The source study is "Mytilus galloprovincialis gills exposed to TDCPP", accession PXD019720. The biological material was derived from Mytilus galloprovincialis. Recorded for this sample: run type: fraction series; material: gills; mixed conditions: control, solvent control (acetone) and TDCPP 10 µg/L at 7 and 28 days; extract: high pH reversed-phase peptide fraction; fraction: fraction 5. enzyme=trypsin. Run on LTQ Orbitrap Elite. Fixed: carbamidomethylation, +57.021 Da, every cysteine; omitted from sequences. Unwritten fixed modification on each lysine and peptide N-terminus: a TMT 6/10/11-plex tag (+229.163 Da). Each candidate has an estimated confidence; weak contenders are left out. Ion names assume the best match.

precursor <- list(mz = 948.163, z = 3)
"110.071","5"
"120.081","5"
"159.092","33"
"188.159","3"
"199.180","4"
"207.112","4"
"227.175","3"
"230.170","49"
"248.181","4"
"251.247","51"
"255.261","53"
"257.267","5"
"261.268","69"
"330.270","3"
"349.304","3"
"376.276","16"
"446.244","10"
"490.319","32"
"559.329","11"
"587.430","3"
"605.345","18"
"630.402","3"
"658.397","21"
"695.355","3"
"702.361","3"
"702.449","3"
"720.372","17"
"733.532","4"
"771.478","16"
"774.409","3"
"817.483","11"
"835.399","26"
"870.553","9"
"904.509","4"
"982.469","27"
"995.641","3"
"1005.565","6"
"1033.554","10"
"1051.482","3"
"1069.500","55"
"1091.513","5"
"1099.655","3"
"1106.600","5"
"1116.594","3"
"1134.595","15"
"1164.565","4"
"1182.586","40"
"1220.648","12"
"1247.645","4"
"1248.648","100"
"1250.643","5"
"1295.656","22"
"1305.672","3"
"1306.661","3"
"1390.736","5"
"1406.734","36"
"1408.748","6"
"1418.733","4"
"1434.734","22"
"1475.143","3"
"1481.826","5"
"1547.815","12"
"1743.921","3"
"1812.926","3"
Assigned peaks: y1 +K = 376.28, y2 +N = 490.32, y3 +D = 605.35, y4 +D = 720.37, y5 +D = 835.40, y6 +F = 982.47, y7 +S = 1069.50, y8 +L = 1182.59, y9 +L = 1295.66, y10 +L = 1408.75, b1 +K = 587.43, b2 +D = 702.45, b3 +D = 817.48, b4 +S = 904.51, b5 +E = 1033.55, b6 +T = 1134.60, b7 +N = 1248.65, b8 +W = 1434.73, b9 +L = 1547.82, b9++ = 774.41, y4-H2O = 702.36, y7-H2O = 1051.48, y8-H2O = 1164.57, y10-H2O = 1390.74, b6-H2O = 1116.59, a5 = 1005.57, a7 = 1220.65, a8 = 1406.73, int(LL-CO) = 199.18, int(LL) = 227.18, F immonium = 120.08, W immonium = 159.09, whole tag = 230.17
First choice: KDDSETNWLLLSFDDDNK
Est. probability: 0.99
Could also be: n/a
Modifications: only the fixed ones
Monoisotopic mass: 2841.4641 Da
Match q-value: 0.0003
Protein: ADF-H domain-containing protein (MGAL_10B009277, A0A8B6CEA7)
Residues: 18-35
Organism: Mytilus galloprovincialis
Measured neutral mass: 2841.467 Da
Order taken from the database: none
Probably co-isolated: TDLVIVLDASTSVGEDNFKK/3 at m/z 946.87, with b2 = 446.24, b3 = 559.33, b4 = 658.40, y2 = 733.53, b5 = 771.48, b6 = 870.55